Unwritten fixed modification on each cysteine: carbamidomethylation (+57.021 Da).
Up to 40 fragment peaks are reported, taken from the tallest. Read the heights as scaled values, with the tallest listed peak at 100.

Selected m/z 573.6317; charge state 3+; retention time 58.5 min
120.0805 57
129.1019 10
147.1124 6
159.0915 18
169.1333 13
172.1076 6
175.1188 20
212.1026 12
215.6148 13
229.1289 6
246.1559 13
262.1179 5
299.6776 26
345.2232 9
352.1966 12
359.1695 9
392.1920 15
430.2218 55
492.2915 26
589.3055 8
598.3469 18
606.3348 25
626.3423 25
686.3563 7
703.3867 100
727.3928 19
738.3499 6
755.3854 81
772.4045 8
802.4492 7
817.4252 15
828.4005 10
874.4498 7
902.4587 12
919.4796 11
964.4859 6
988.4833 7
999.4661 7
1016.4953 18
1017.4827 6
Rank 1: RICPVEFNPNFVAR - 99%
Modifications: only the fixed ones
Chemical formula: C77H119N23O20S
Theoretical neutral mass: 1717.8722 Da
Share of listed intensity explained: 78%
From protein: Multifunctional methyltransferase subunit TRM112-like protein (TRMT112, Q9UI30)
Matched peaks:
m/z 120.0805: immonium F
m/z 175.1188: y1
m/z 212.1026: int. NP
m/z 215.6148: b3^2
m/z 229.1289: y2-NH3
m/z 246.1559: y2
m/z 262.1179: int. FN
m/z 345.2232: y3
m/z 352.1966: y6^2
m/z 359.1695: int. FNP
m/z 430.2218: b3
m/z 492.2915: y4
m/z 589.3055: y5-NH3
m/z 598.3469: a5
m/z 606.3348: y5
m/z 626.3423: b5
m/z 686.3563: y6-NH3
m/z 703.3867: y6
m/z 727.3928: a6
m/z 755.3854: b6
m/z 817.4252: y7
m/z 902.4587: b7
m/z 999.4661: b8-NH3
m/z 1016.4953: b8

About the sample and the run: Derived from Homo sapiens. Acquired with HCD fragmentation.